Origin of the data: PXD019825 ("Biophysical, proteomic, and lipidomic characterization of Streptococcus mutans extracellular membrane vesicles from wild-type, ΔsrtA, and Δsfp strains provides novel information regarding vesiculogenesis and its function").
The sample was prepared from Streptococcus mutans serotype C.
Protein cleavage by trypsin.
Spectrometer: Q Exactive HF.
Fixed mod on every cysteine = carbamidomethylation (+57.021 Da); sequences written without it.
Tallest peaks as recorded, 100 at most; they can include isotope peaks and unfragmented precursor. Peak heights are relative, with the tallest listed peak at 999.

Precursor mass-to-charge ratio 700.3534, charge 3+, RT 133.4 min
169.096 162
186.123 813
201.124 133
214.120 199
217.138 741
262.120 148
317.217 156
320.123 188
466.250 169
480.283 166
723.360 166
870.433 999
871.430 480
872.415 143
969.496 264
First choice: NVGFDIDLANAVFNEYGIK, probable
Mods: none | Error: +0.6 ppm | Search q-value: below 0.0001 | Protein match: Amino acid ABC transporter substrate-binding protein (IGS65_002410, A0AAX1K3R8) | Residues: 62-80 | Species: Streptococcus mutans | Neutral mass: 2098.038 Da
Fragment matches: 870.433 -> y7; 186.123 -> a2; 871.430 -> y7 isotope; 969.496 -> y8; 214.120 -> b2; 320.123 -> int. GFD; 480.283 -> y4; 723.360 -> y6; 317.217 -> y3; 262.120 -> int. FN